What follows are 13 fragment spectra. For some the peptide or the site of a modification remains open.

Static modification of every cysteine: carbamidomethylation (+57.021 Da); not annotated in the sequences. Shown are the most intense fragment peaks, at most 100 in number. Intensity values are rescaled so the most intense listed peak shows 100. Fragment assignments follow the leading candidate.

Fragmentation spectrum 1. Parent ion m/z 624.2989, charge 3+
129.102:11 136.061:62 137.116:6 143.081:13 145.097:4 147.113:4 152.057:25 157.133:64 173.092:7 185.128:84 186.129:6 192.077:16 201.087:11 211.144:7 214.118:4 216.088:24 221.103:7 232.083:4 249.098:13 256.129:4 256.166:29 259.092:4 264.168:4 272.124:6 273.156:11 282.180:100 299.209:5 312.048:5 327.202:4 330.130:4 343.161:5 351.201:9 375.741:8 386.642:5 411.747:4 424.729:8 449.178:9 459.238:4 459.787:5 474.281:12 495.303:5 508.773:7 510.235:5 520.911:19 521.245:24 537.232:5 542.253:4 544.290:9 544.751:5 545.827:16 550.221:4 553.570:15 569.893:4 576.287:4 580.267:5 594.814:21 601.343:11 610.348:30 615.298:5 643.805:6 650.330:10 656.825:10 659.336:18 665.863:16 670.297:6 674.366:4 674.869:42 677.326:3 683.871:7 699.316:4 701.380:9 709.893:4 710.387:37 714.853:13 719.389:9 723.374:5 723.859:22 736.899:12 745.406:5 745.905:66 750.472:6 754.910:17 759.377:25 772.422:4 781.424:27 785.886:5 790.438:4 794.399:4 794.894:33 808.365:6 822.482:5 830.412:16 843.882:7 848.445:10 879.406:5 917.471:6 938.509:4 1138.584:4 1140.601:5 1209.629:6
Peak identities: 282.180: y2, 449.178: y3, 848.445: y6, 424.729: y6^2, 808.365: y13^2, 879.406: y15^2, 185.128: b2, 256.166: b3, 327.202: b4, 643.805: b12^2, 843.882: b15^2, 264.168: y2-H2O, 351.201: y3-H3PO4, 216.088: y3-H2O^2, 750.472: y6-H3PO4, 375.741: y6-H3PO4^2, 917.471: y7-H3PO4, 459.238: y7-H3PO4^2, 508.773: y8-H3PO4^2, 544.290: y9-H3PO4^2, 659.336: y11-H3PO4^2, 699.316: y11-H2O^2, 723.859: y12-H3PO4^2, 759.377: y13-H3PO4^2, 594.814: b12-H3PO4^2, 794.894: b15-H3PO4^2, 157.133: a2, 299.209: a4, 143.081: internal-AA, 145.097: internal-TA-CO, 173.092: internal-TA, 201.087: internal-AE, 214.118: internal-AAA, 259.092: internal-EE, 272.124: internal-AAE, 330.130: internal-AEE, 343.161: internal-AAAE, 186.129: b2 13C
Best hit: LAAAEETAVS[+79.9663]PR[+10.0083]K[+8.0142]S[+79.9663]PR[+10.0083], firm
Calculated monoisotopic mass: 1869.8745 Da
Precursor mass error: +0.2 ppm
Protein: Protein PAXX (PAXX, Q9BUH6)
Species: Homo sapiens

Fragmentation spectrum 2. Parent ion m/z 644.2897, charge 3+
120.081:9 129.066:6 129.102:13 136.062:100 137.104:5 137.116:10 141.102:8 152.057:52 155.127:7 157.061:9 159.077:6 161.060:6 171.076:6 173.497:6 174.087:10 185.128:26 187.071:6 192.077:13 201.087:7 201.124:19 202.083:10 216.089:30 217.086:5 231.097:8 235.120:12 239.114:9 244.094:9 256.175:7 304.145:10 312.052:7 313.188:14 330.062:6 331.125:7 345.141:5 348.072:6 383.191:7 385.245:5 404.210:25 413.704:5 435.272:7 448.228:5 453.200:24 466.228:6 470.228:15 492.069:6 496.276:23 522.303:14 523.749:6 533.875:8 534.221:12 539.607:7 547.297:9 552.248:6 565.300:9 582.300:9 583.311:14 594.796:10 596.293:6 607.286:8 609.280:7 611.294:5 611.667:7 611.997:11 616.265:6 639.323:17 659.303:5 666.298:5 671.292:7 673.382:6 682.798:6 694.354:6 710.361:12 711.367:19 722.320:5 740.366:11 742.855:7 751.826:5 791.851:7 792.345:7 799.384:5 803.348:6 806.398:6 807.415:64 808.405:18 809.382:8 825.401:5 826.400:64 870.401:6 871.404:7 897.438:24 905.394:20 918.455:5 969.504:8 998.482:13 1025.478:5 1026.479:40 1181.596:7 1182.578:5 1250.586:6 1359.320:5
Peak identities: 155.127: y1, 256.175: y2, 905.394: y8, 453.200: y8^2, 383.191: b3, 496.276: b4, 583.311: b5, 711.367: b6, 826.400: b7, 413.704: b7^2, 897.438: b8, 1026.479: b9, 137.116: y1-H2O, 120.081: y2-NH3^2, 582.300: y5-H3PO4, 639.323: y6-H3PO4, 710.361: y7-H3PO4, 807.415: y8-H3PO4, 404.210: y8-H3PO4^2, 1250.586: y12-H3PO4, 565.300: b5-H2O, 694.354: b6-NH3, 808.405: b7-H2O, 809.382: b7-NH3, 998.482: a9, 331.125: internal-SQD
Best hit: R[+10.0083]SELSQDAEPAGS[+79.9663]QETK[+8.0142], fair; or R[+10.0083]SELSQDAEPAGSQET[+79.9663]K[+8.0142], speculative
The doubt is over which residue is modified.
Protein: U3 small nucleolar RNA-associated protein 14 homolog A (UTP14A, Q9BVJ6)
Species: Homo sapiens

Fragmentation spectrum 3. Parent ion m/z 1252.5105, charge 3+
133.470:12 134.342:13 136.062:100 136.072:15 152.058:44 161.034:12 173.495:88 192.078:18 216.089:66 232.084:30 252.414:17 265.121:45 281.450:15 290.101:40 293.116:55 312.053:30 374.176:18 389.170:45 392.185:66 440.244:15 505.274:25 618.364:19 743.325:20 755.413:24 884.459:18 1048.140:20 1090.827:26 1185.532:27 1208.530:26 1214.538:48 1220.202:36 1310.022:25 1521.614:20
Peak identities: no ion series assigned
Best hit: unassigned

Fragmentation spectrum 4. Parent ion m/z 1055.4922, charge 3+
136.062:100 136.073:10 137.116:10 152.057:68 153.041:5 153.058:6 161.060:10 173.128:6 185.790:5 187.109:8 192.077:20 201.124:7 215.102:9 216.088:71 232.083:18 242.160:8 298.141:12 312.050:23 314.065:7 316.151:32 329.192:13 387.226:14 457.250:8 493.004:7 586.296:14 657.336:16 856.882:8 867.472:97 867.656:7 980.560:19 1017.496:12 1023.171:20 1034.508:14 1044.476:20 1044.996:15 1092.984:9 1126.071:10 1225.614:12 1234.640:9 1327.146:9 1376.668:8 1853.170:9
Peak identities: no ion series assigned
Best hit: unknown

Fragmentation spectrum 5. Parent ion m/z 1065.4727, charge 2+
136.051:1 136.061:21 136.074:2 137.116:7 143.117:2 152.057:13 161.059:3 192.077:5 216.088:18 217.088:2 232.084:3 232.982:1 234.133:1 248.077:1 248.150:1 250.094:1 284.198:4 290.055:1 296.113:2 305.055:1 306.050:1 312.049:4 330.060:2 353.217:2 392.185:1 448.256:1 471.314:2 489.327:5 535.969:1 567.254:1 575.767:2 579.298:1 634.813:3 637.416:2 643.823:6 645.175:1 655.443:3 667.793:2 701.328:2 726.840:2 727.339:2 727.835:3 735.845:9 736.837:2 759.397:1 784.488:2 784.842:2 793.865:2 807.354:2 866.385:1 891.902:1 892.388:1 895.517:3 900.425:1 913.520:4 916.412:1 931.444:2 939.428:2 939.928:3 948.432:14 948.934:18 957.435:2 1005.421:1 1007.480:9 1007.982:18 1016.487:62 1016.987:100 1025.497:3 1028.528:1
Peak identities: 489.327: y4, 655.443: y5, 784.488: y6, 913.520: y7, 1028.528: y8, 579.298: y9^2, 643.823: y10^2, 701.328: y11^2, 784.842: y12^2, 284.198: b3, 137.116: y1-H2O, 471.314: y4-H2O, 895.517: y7-H2O, 634.813: y10-H2O^2, 735.845: y12-H3PO4^2, 931.444: y15-H3PO4^2, 939.428: b16-H3PO4^2, 143.117: a2, 1016.487: parent-H3PO4^2, 392.185: internal-LYD, 136.074: immonium Y, 939.928: b16-H3PO4^2 13C, 1016.987: parent-H3PO4^2 13C
Best hit: GLLYDS[+79.9663]DEEDEER[+10.0083]PAR[+10.0083]K[+8.0142], firm
Calculated monoisotopic mass: 2128.9308 Da
Precursor mass error: +0.0 ppm
Protein: DNA replication licensing factor MCM2 (MCM2, P49736)
Species: Homo sapiens

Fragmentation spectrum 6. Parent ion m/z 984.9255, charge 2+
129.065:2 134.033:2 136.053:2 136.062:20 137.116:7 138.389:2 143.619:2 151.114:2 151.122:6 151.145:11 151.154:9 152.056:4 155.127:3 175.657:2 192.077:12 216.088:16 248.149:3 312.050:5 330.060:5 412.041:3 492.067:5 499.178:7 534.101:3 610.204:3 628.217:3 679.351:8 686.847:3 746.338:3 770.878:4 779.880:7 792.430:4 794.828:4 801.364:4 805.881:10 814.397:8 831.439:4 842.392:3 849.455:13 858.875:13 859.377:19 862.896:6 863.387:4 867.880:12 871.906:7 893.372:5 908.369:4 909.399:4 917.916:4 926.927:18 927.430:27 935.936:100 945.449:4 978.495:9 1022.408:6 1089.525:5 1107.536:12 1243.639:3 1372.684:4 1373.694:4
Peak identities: 155.127: y1, 679.351: y5, 792.430: y6, 849.455: y7, 978.495: y8, 1107.536: y9, 1243.639: y10, 1372.684: y11, 686.847: y11^2, 779.880: y13^2, 863.387: y14^2, 129.065: b2, 137.116: y1-H2O, 831.439: y7-H2O, 1089.525: y9-H2O, 770.878: y13-H2O^2, 814.397: y14-H3PO4^2, 871.906: y15-H3PO4^2, 499.178: b6-H3PO4, 628.217: b7-H3PO4, 893.372: b9-H3PO4, 1022.408: b10-H3PO4, 801.364: b15-H3PO4^2, 858.875: b16-H3PO4^2, 935.936: parent-H3PO4^2, 859.377: b16-H3PO4^2 13C, 1373.694: y11 13C
Best hit: GADS[+79.9663]GEEK[+8.0142]EEGINR[+10.0083]EDK[+8.0142], firm
Calculated monoisotopic mass: 1967.8320 Da
Precursor mass error: +2.3 ppm
Protein: Protein PBDC1 (PBDC1, Q9BVG4)
Species: Homo sapiens

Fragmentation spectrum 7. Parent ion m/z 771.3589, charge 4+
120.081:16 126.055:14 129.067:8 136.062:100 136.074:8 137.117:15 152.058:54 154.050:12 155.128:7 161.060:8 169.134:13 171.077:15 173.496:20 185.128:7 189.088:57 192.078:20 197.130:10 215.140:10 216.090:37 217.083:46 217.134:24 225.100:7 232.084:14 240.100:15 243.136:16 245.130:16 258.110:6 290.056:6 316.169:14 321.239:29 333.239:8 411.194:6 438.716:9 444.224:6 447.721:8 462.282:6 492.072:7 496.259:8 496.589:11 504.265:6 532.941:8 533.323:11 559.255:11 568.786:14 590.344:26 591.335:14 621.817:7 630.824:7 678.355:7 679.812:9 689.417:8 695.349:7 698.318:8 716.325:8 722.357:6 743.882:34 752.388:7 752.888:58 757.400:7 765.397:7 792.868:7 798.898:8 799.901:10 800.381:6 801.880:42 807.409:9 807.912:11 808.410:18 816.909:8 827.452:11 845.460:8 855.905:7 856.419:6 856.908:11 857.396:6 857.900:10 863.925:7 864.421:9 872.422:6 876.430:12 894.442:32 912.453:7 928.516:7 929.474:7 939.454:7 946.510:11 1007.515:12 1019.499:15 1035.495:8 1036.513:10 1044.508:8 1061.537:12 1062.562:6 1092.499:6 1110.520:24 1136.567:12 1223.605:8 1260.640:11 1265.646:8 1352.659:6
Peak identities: 155.128: y1, 321.239: y2, 533.323: y4, 590.344: y5, 689.417: y6, 856.419: y7, 1044.508: y9, 679.812: y12^2, 801.880: y14^2, 217.083: b2, 678.355: b6, 807.409: b7, 894.442: b8, 447.721: b8^2, 1110.520: b10, 1223.605: b11, 1352.659: b12, 137.117: y1-H2O, 845.460: y8-H3PO4, 946.510: y9-H3PO4, 1061.537: y10-H3PO4, 1260.640: y12-H3PO4, 630.824: y12-H3PO4^2, 752.888: y14-H3PO4^2, 792.868: y14-H2O^2, 816.909: y15-H3PO4^2, 856.908: y15-H2O^2, 857.396: y15-NH3^2, 876.430: b8-H2O, 438.716: b8-H2O^2, 1092.499: b10-H2O, 189.088: a2, 316.169: internal-PFA, 333.239: internal-PVK[+8.0142], 444.224: internal-QPFA, 462.282: internal-EPVK[+8.0142], 559.255: internal-PFAQD, 591.335: internal-PVK[+8.0142]EE, 120.081: immonium F, 857.900: y15-NH3^2 13C
Best hit: SEPVK[+8.0142]EESSELEQPFAQDTSS[+79.9663]VGPDR[+10.0083]K[+8.0142], fair; or SEPVK[+8.0142]EESSELEQPFAQDTS[+79.9663]SVGPDR[+10.0083]K[+8.0142], speculative
The doubt is over which residue is modified.

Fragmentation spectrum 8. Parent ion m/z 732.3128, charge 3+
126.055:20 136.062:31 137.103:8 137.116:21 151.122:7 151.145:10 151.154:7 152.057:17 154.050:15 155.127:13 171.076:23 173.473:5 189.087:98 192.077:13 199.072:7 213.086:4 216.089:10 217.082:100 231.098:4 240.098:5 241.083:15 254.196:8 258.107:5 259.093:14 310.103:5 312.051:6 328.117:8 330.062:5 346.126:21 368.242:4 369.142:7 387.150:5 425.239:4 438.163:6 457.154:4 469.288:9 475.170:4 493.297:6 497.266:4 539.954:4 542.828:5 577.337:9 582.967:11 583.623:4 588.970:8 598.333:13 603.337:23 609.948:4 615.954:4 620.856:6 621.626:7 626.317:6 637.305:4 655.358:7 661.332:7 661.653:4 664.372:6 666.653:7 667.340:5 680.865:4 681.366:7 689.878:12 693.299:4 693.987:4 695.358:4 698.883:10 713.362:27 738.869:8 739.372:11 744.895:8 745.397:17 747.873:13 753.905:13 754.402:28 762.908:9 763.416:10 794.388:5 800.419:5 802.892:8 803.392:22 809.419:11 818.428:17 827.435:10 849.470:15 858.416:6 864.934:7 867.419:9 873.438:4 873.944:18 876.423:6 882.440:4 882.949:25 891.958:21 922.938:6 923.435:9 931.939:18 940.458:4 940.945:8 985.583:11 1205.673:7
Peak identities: 155.127: y1, 254.196: y2, 368.242: y3, 469.288: y4, 598.333: y5, 713.362: y6, 849.470: y7, 425.239: y7^2, 985.583: y8, 493.297: y8^2, 542.828: y9^2, 626.317: y10^2, 217.082: b2, 346.126: b3, 475.170: b4, 137.116: y1-H2O, 695.358: y6-H2O, 577.337: y10-H3PO4^2, 620.856: y11-H3PO4^2, 661.332: y11-NH3^2, 664.372: y12-H3PO4^2, 747.873: y13-H3PO4^2, 876.423: y15-H3PO4^2, 940.945: y16-H3PO4^2, 199.072: b2-H2O, 328.117: b3-H2O, 457.154: b4-H2O, 189.087: a2, 369.142: internal-EEQ-H2O, 387.150: internal-EEQ
Best hit: SEEEQS[+79.9663]SSS[+79.9663]VK[+8.0142]K[+8.0142]DETNVK[+8.0142], fair; or SEEEQSS[+79.9663]SS[+79.9663]VK[+8.0142]K[+8.0142]DETNVK[+8.0142], speculative; or SEEEQS[+79.9663]SS[+79.9663]SVK[+8.0142]K[+8.0142]DETNVK[+8.0142], speculative
The doubt is over which residue is modified.
Protein: Heterogeneous nuclear ribonucleoproteins C1/C2 (HNRNPC, P07910)
Species: Homo sapiens

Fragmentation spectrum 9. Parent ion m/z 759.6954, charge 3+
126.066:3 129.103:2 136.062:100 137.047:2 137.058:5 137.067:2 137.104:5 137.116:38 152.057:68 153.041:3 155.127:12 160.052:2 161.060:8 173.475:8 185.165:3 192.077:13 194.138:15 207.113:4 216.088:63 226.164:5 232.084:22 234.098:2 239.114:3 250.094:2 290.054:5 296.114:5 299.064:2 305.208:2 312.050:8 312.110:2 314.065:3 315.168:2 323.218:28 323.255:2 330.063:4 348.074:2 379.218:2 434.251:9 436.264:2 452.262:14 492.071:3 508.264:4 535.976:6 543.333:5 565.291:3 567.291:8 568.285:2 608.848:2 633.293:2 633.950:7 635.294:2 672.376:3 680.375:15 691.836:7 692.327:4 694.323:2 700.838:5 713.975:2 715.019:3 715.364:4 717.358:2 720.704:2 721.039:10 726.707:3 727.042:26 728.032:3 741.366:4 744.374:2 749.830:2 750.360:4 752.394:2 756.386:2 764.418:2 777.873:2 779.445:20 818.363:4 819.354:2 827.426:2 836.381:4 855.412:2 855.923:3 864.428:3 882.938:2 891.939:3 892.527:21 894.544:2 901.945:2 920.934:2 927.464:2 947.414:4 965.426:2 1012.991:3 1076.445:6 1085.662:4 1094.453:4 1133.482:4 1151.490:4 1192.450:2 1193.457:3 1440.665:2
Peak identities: 155.127: y1, 226.164: y2, 323.218: y3, 452.262: y4, 567.291: y5, 680.375: y6, 779.445: y7, 892.527: y8, 1085.662: y10, 543.333: y10^2, 672.376: y12^2, 194.138: b2, 379.218: b4, 508.264: b5, 565.291: b6, 749.830: b14^2, 137.116: y1-H2O, 305.208: y3-H2O, 434.251: y4-H2O, 635.294: b7-NH3, 1094.453: b11-H3PO4, 1151.490: b12-H3PO4, 700.838: b14-H3PO4^2, 864.428: b17-H3PO4^2, 1012.991: b20-H3PO4^2, 727.042: parent-H3PO4^3, 436.264: internal-EGK[+8.0142]L, 568.285: y5 13C
Best hit: K[+8.0142]GNAEGSS[+79.9663]DEEGK[+8.0142]LVIDEPAK[+8.0142], good; or K[+8.0142]GNAEGS[+79.9663]SDEEGK[+8.0142]LVIDEPAK[+8.0142], speculative
The doubt is over which residue is modified.
Calculated monoisotopic mass: 2276.0635 Da
Precursor mass error: +0.4 ppm
Protein: Hepatoma-derived growth factor (HDGF, P51858)
Species: Homo sapiens

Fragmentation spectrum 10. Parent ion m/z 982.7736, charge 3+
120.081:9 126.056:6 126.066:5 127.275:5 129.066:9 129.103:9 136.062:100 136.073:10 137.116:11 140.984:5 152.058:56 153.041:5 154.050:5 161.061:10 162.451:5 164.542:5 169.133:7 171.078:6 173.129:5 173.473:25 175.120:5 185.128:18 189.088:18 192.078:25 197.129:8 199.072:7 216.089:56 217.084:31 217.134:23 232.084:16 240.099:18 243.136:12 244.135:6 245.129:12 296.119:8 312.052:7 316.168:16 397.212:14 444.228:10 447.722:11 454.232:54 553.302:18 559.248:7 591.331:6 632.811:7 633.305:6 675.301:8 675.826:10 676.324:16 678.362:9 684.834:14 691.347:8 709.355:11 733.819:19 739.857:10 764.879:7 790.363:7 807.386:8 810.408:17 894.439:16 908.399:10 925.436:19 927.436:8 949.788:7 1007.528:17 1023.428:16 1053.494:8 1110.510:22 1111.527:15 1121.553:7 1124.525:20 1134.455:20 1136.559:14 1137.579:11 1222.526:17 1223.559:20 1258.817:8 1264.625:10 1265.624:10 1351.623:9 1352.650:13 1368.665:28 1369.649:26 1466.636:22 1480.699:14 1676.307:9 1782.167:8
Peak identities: 185.128: y1, 397.212: y3, 454.232: y4, 553.302: y5, 908.399: y8, 1023.428: y9, 1222.526: y11, 1466.636: y13, 733.819: y13^2, 217.084: b2, 678.362: b6, 894.439: b8, 447.722: b8^2, 1110.510: b10, 1352.650: b12, 1480.699: b13, 709.355: y7-H3PO4, 810.408: y8-H3PO4, 925.436: y9-H3PO4, 1053.494: y10-H3PO4, 1134.455: y10-NH3, 1124.525: y11-H3PO4, 1368.665: y13-H3PO4, 684.834: y13-H3PO4^2, 199.072: b2-H2O, 790.363: b7-NH3, 189.088: a2, 169.133: internal-PV-CO, 197.129: internal-PV, 217.134: internal-PF-CO, 243.136: internal-EL, 244.135: internal-SVG, 245.129: internal-PF, 316.168: internal-PFA, 444.228: internal-QPFA, 559.248: internal-PFAQD, 591.331: internal-PVK[+8.0142]EE, 120.081: immonium F, 1111.527: b10 13C, 1369.649: y13-H3PO4 13C
Best hit: SEPVK[+8.0142]EESSELEQPFAQDTS[+79.9663]SVGPDR[+10.0083], tentative; or SEPVK[+8.0142]EESSELEQPFAQDTSS[+79.9663]VGPDR[+10.0083], speculative
The doubt is over which residue is modified.

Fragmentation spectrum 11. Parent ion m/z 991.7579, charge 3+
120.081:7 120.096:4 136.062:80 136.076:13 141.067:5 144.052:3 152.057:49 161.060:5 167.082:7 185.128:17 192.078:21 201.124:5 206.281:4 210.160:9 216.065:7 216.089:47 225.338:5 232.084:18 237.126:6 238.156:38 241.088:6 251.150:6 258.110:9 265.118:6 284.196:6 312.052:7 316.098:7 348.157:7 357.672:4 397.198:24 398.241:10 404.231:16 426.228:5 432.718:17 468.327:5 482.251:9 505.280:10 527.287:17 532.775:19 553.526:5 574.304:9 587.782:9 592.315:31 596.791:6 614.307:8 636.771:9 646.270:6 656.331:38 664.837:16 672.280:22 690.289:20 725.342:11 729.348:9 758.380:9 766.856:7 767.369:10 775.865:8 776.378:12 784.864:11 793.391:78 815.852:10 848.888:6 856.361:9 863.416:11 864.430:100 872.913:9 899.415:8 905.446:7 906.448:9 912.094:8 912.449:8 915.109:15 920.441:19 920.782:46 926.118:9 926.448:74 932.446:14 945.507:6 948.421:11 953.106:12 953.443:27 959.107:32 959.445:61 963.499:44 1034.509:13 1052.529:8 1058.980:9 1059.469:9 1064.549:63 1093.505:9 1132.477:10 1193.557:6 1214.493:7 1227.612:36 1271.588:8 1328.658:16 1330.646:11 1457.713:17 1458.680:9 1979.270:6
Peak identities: 185.128: y1, 284.196: y2, 398.241: y3, 527.287: y4, 656.331: y5, 793.391: y6, 397.198: y6^2, 864.430: y7, 432.718: y7^2, 963.499: y8, 482.251: y8^2, 1064.549: y9, 532.775: y9^2, 1227.612: y10, 614.307: y10^2, 1328.658: y11, 664.837: y11^2, 1457.713: y12, 729.348: y12^2, 238.156: b2, 690.289: b6, 784.864: y13-NH3^2, 863.416: y15-H2O^2, 1093.505: y19-H3PO4^2, 404.231: b4-H3PO4, 505.280: b5-H3PO4, 592.315: b6-H3PO4, 672.280: b6-H2O, 856.361: b8-H3PO4, 1132.477: b10-H3PO4, 210.160: a2, 959.107: parent-H3PO4^3, 201.124: internal-TV, 237.126: internal-TY-CO, 258.110: internal-QE, 265.118: internal-TY, 120.081: immonium F, 136.076: immonium Y, 959.445: parent-H3PO4^3 13C
Best hit: R[+10.0083]APS[+79.9663]TSPS[+79.9663]FEGTQETYTVAHEENVR[+10.0083], speculative; or R[+10.0083]APS[+79.9663]TSPSFEGT[+79.9663]QETYTVAHEENVR[+10.0083], speculative; or R[+10.0083]APSTS[+79.9663]PS[+79.9663]FEGTQETYTVAHEENVR[+10.0083], speculative; or R[+10.0083]APSTS[+79.9663]PSFEGT[+79.9663]QETYTVAHEENVR[+10.0083], speculative
The doubt is over which residue is modified.
Protein: MAPK regulated corepressor interacting protein 2 (MCRIP2, Q9BUT9)
Species: Homo sapiens

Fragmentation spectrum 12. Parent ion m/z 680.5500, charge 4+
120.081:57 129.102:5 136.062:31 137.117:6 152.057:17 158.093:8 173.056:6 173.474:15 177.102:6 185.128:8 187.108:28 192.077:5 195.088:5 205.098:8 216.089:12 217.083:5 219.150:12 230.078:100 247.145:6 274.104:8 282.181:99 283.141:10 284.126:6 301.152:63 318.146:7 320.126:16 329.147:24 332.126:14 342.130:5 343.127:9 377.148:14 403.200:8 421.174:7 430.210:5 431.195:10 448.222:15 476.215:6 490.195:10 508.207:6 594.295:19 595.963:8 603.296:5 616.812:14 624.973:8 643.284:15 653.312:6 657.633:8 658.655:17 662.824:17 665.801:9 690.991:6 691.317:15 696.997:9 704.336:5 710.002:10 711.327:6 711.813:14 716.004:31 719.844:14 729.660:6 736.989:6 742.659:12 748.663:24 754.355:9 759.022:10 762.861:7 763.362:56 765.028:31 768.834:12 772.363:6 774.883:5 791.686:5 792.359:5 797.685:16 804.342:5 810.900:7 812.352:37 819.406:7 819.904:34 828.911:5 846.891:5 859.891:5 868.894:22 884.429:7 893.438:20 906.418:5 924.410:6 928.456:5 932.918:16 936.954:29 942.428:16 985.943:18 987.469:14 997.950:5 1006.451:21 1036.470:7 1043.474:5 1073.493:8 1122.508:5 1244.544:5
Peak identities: 185.128: y1, 282.181: y2, 643.284: y12^2, 711.813: y13^2, 768.834: y14^2, 812.352: y15^2, 868.894: y16^2, 942.428: y17^2, 985.943: y18^2, 657.633: y18^3, 1036.470: y19^2, 691.317: y19^3, 729.660: y20^3, 748.663: y21^3, 797.685: y22^3, 230.078: b3, 329.147: b4, 476.215: b5, 216.089: y3-H2O^2, 594.295: y12-H3PO4^2, 662.824: y13-H3PO4^2, 719.844: y14-H3PO4^2, 763.362: y15-H3PO4^2, 819.904: y16-H3PO4^2, 859.891: y16-H2O^2, 893.438: y17-H3PO4^2, 936.954: y18-H3PO4^2, 301.152: a4, 448.222: a5, 173.056: internal-GD, 177.102: internal-FG-CO, 195.088: internal-HG, 205.098: internal-FG, 217.083: internal-DT, 219.150: internal-VF-CO, 247.145: internal-VF, 274.104: internal-GDT, 320.126: internal-FGD, 421.174: internal-FGDT, 120.081: immonium F
Best hit: GGDVFGDTSFLSNHGGSSGSTHR[+10.0083]S[+79.9663]PR[+10.0083], fair; or GGDVFGDTSFLSNHGGS[+79.9663]SGSTHR[+10.0083]SPR[+10.0083], speculative; or GGDVFGDTSFLSNHGGSS[+79.9663]GSTHR[+10.0083]SPR[+10.0083], speculative
The doubt is over which residue is modified.
Protein: Cdc42 effector protein 1 (CDC42EP1, Q00587)
Species: Homo sapiens

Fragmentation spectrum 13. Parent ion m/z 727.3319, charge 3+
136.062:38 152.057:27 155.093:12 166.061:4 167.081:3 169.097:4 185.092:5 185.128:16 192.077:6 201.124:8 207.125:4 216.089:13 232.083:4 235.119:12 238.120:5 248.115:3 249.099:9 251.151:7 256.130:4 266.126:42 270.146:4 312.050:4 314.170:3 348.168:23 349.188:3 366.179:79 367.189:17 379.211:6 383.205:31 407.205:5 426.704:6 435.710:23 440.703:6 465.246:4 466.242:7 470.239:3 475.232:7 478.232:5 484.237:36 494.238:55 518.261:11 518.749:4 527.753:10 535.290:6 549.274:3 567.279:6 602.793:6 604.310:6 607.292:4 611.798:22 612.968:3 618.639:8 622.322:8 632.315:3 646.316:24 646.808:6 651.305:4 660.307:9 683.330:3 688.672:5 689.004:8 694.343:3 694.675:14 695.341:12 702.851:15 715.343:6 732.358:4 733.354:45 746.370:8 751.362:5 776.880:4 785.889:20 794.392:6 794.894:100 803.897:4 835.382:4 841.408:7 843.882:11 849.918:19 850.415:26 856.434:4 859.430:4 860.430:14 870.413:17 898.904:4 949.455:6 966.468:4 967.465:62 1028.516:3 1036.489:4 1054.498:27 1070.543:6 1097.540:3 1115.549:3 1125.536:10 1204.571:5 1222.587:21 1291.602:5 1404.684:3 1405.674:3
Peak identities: 185.128: y1, 314.170: y2, 518.261: y4, 646.316: y5, 733.354: y6, 870.413: y7, 435.710: y7^2, 967.465: y8, 484.237: y8^2, 1054.498: y9, 527.753: y9^2, 1125.536: y10, 1222.587: y11, 611.798: y11^2, 843.882: y15^2, 651.305: y17^3, 366.179: b3, 494.238: b4, 715.343: y6-H2O, 426.704: y7-H2O^2, 949.455: y8-H2O, 475.232: y8-H2O^2, 1036.489: y9-H2O, 518.749: y9-H2O^2, 1204.571: y11-H2O, 602.793: y11-H2O^2, 1291.602: y12-H3PO4, 1404.684: y13-H3PO4, 702.851: y13-H3PO4^2, 746.370: y14-H3PO4^2, 794.894: y15-H3PO4^2, 898.904: y16-H2O^2, 348.168: b3-H2O, 660.307: b6-H2O, 860.430: b8-H3PO4, 1028.516: b10-H3PO4, 1115.549: b11-H3PO4, 201.124: a2, 466.242: a4, 694.675: parent-H3PO4^3, 167.081: internal-PS-H2O, 169.097: internal-PA, 185.092: internal-PS, 207.125: internal-PH-CO, 235.119: internal-PH, 238.120: internal-PAS-H2O, 251.151: internal-LH, 256.130: internal-PAS, 266.126: internal-HQ, 379.211: internal-LHQ, 1405.674: y13-H3PO4 13C
Best hit: DLHQPSLS[+79.9663]PASPHSQGFER[+10.0083], firm
Calculated monoisotopic mass: 2178.9723 Da
Precursor mass error: +0.7 ppm
Protein: Oxysterol-binding protein-related protein 8 (OSBPL8, Q9BZF1)
Species: Homo sapiens

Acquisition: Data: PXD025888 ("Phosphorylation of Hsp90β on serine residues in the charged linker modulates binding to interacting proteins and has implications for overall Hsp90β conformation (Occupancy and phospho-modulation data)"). Source species: Homo sapiens. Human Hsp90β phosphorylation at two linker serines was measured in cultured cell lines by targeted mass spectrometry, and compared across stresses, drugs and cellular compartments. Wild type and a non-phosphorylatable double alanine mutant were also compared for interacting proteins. Acquired on Orbitrap Fusion.